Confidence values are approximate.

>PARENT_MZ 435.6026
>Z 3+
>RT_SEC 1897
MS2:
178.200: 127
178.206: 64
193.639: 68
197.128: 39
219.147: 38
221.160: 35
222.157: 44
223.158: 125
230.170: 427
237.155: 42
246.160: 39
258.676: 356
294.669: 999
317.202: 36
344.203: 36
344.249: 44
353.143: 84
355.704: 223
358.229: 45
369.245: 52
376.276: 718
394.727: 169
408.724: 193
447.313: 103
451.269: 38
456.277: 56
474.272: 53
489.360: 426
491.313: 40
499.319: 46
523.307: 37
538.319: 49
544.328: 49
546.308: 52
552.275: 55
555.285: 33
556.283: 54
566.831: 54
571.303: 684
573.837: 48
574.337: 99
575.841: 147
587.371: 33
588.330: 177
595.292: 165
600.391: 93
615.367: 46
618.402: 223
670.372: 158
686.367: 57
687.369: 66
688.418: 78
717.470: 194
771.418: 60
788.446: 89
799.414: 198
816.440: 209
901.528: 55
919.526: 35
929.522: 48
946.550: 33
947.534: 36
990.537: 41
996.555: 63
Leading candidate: [TMT6plex]-RSDVELK[TMT6plex]
Est. probability: 0.99
PTMs: a TMT 6/10/11-plex tag on the N-terminus and a TMT 6/10/11-plex tag on K7; Elemental formula: C51[13C]8H103N13[15N]2O17; Error: -0.4 ppm; Backbone bonds with an ion: 6 of 6; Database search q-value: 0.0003; Protein's organism: Mus musculus
Fragment assignments: 294.67 b3(2+), 376.28 y1, 571.30 b3-17, 230.17 intact tag, 489.36 y2, 618.40 y3, 816.44 b5, 799.41 b5-17, 717.47 y4, 408.72 b5(2+), 588.33 b3, 670.37 b4-17, 600.39 y3-18, 788.45 a5, 193.64 b1(2+), 456.28 b2-17, 901.53 a6, 929.52 b6, 237.16 b2(2+), 344.20 b4(2+), 919.53 y6

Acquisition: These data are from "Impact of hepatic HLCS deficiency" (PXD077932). Taxon: Mus musculus. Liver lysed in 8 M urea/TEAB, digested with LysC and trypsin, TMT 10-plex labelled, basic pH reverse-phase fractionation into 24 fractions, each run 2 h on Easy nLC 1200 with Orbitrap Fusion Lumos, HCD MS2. The sample: run type: fraction series; material: liver; genotype: Hlcs floxed; time: 24 h fasted; tmt mix: eGFP-injected control and iCre-injected Hlcs liver knockout; fraction: 14. The proteins were cleaved with trypsin. Spectra were recorded on Orbitrap Fusion Lumos using HCD fragmentation.